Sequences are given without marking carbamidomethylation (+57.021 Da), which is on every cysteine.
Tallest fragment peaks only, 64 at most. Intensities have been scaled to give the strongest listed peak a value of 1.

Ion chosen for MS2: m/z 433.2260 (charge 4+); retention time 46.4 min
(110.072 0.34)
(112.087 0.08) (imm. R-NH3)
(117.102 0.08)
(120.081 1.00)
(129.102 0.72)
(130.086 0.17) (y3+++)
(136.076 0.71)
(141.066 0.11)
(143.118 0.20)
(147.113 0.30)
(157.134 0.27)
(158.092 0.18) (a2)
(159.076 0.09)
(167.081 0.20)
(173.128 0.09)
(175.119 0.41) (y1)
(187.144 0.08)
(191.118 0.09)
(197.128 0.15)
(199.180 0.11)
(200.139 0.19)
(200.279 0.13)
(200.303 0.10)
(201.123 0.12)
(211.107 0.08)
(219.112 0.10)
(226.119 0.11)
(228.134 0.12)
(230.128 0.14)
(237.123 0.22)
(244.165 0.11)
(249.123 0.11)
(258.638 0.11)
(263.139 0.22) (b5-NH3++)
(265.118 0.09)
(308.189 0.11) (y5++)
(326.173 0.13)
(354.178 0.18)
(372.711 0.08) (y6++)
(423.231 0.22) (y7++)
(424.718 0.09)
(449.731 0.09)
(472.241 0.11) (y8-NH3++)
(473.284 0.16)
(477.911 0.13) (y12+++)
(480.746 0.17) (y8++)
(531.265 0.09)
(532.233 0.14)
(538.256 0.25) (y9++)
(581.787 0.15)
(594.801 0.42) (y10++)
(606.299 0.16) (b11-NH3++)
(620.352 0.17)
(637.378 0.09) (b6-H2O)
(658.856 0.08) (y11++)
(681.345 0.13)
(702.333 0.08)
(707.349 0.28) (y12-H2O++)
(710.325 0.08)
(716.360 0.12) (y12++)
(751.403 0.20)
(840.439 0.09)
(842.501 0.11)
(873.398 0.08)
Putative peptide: NAIDKLDDTELNGRR
Posterior probability: 0.98
Modified residues: none | Monoisotopic mass: 1728.8755 Da | Precursor mass error: -0.3 ppm | Matched intensity: 28% | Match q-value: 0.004 | Protein: RRM domain-containing protein (GEV33_002111, A0A8J6HTY3) | Organism: Tenebrio molitor | Observed mass: 1728.875 Da

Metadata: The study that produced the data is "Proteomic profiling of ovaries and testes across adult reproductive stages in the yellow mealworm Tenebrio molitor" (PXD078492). Biological source: Tenebrio molitor. The sample: material: ovary; time: 1 days post-eclosion. Proteins were digested with trypsin. Instrument: Q Exactive HF; fragmentation: HCD.